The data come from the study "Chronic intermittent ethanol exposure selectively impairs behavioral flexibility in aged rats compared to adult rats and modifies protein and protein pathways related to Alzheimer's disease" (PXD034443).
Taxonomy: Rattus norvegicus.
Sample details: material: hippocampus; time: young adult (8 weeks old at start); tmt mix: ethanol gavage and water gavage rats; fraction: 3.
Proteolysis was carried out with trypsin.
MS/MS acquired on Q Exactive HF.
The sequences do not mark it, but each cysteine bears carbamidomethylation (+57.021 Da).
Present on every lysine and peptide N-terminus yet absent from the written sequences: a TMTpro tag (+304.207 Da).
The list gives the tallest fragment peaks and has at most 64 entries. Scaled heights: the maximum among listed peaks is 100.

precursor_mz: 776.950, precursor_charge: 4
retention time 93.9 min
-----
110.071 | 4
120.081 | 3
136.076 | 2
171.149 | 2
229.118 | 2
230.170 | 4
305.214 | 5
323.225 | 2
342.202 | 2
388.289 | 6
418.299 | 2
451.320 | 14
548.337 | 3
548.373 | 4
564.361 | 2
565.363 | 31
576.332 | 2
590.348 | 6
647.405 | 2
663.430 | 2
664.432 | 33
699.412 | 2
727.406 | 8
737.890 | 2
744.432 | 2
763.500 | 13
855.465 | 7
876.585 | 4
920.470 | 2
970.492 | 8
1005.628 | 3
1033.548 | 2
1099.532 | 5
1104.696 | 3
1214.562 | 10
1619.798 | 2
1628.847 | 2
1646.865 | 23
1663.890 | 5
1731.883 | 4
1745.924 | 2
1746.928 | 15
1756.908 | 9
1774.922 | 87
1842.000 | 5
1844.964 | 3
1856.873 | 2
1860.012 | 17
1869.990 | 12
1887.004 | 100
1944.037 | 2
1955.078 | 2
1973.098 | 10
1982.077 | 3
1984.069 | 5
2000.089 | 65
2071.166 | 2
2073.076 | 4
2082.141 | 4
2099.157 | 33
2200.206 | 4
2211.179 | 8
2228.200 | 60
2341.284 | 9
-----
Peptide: IGDHQDEDKQLIVELVVNK
Estimated confidence: 99%
Mods: only the fixed ones | Molecular formula: C119[13C]21H233N29[15N]6O42 | Calculated monoisotopic mass: 3103.7699 Da | Matched intensity: 47% | Cleavages seen: 16 of 18 | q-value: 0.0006 | Species: Rattus norvegicus | Neutral mass: 3103.771 Da | Termini: one end was not made by the enzyme | Stretches of unproven order: G2-D3
Assigned peaks:
110.071 imm(H)
229.118 internal VE
305.214 whole tag
342.202 internal IVE
418.299 b1
451.320 y1
548.337 y2-NH3
565.363 y2
590.348 b3
647.405 y3-NH3
664.432 y3
699.412 a4
727.406 b4
763.500 y4
855.465 b5
876.585 y5
970.492 b6
1005.628 y6
1099.532 b7
1104.696 y7
1214.562 b8
1628.847 b9-H2O
1646.865 b9
1746.928 a10
1756.908 b10-H2O
1774.922 b10
1869.990 b11-H2O
1984.069 b12-NH3
2082.141 b13-H2O
2211.179 b14-H2O